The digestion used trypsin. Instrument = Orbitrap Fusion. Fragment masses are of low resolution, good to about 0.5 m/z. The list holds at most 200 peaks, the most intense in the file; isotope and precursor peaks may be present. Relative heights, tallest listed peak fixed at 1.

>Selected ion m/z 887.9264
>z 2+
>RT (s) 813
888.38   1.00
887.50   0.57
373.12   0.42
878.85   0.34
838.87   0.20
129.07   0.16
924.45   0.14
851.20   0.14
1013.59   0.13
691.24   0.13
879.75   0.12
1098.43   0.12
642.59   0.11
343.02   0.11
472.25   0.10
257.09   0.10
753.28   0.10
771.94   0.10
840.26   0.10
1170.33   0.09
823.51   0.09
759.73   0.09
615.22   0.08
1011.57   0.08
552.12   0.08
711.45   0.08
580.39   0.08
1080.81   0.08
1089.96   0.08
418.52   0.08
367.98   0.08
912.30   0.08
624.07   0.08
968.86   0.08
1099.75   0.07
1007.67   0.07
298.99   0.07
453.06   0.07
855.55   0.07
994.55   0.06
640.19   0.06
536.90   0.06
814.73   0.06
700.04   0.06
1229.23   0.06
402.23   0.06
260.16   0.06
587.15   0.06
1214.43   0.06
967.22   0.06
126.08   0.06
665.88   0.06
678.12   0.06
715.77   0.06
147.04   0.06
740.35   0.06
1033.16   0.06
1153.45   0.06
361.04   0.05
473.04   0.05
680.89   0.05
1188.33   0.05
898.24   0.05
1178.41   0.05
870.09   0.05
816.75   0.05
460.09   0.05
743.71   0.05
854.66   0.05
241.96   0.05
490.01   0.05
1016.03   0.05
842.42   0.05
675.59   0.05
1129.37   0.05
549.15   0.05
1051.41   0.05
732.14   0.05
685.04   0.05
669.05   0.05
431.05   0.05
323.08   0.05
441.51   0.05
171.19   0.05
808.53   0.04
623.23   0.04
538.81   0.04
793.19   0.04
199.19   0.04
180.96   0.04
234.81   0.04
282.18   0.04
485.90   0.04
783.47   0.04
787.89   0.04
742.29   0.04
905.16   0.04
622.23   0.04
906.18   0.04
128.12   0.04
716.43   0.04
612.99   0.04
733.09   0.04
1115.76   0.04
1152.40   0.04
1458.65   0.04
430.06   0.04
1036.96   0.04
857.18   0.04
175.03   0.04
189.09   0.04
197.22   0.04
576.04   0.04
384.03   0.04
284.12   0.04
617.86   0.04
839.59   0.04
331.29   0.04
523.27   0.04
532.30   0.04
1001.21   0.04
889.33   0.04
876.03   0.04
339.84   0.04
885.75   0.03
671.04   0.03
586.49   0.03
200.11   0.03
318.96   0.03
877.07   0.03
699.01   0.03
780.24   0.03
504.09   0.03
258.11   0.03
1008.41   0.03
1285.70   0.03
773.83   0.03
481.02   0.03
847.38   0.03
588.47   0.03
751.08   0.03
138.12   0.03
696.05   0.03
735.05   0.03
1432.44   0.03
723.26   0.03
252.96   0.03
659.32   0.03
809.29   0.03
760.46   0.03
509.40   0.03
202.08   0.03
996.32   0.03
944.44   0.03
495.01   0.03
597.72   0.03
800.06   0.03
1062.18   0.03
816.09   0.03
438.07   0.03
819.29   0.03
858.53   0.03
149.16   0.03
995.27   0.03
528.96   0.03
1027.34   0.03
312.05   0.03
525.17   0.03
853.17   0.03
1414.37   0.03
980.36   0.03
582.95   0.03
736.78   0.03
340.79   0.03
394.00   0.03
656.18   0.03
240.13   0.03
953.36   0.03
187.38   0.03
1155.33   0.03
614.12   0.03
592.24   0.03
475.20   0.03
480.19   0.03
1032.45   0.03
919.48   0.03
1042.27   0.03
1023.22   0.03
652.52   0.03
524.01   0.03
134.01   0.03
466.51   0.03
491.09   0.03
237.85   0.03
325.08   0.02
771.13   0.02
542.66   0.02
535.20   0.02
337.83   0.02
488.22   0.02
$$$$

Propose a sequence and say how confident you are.
TSATSNDSSPVQQVPEK
Certainty: 99%
Close rivals: none found

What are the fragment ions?
- y1-H2O, 129.07
- y1, 147.04
- b2, 189.09
- b3-H2O, 241.96
- b3, 260.16
- b4-H2O, 343.02
- b4, 361.04
- y3, 373.12
- b5-H2O, 430.06
- y4, 472.25
- b7-H2O, 659.32
- b9, 851.20
- precursor-H2O++, 878.85
- y8, 924.45
- y9, 1011.57
- y10, 1098.43

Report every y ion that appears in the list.
y1, y3, y4, y8, y9 and y10.

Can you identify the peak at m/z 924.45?
m/z 924.45 is labelled y8, which refers to the last 8 residues (PVQQVPEK), charge 1+.

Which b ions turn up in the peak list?
b2, b3, b4 and b9.